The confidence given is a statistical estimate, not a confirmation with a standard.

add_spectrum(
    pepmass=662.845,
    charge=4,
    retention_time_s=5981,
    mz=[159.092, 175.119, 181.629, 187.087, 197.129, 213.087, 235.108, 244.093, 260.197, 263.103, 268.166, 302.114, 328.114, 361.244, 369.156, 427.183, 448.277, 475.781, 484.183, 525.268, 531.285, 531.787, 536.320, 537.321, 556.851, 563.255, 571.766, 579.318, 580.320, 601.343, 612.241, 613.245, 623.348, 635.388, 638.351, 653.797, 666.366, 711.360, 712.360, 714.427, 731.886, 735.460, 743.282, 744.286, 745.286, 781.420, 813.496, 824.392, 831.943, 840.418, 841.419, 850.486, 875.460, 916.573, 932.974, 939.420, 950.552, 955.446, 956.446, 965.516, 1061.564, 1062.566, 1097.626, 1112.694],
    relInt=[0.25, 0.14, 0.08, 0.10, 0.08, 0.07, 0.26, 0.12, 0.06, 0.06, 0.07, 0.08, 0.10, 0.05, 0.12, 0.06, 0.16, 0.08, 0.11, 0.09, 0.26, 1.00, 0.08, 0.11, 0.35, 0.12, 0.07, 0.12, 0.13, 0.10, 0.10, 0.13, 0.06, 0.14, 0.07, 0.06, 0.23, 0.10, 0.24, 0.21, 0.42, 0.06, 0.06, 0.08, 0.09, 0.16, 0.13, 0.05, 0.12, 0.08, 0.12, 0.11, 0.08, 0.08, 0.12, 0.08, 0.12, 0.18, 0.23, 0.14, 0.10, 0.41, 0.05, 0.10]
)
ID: EKDVAIQDSTVMSFFHVLNGAALR
Confidence: confident, 99%
Modifications: none
Calculated mass: 2647.3428 Da
Explained intensity: 24%
Cleavages seen: 12 of 23
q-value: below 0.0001
Organism: Cricetulus griseus
Order not fixed by the main ion series: E1-Q7, S13-F14, N19-L23
Fragment matches: 175.119 [y1]; 475.781 [y9++]; 525.268 [b5-H2O]; 601.343 [y6]; 638.351 [b6-H2O]; 666.366 [y12++]; 714.427 [y7]; 731.886 [y13++]; 781.420 [y14++]; 813.496 [y8]; 831.943 [y15++]; 875.460 [y16++]; 932.974 [y17++]; 950.552 [y9]; 1097.626 [y10]

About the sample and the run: Taxonomy: Cricetulus griseus. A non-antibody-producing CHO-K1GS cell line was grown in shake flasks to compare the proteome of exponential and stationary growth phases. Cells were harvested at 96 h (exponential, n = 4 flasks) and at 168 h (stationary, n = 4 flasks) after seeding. Sample conditions: strain: CHO-K1GS (non-antibody producing); material: cell pellet; medium: CD FortiCHO with 4 mM L-glutamine; treatment: cycloheximide before harvest; dose: 100 µg/ml for 5 min; time: 96 h (exponential phase). For digestion, trypsin was used. The spectra come from Orbitrap Eclipse, and fragmentation was by HCD.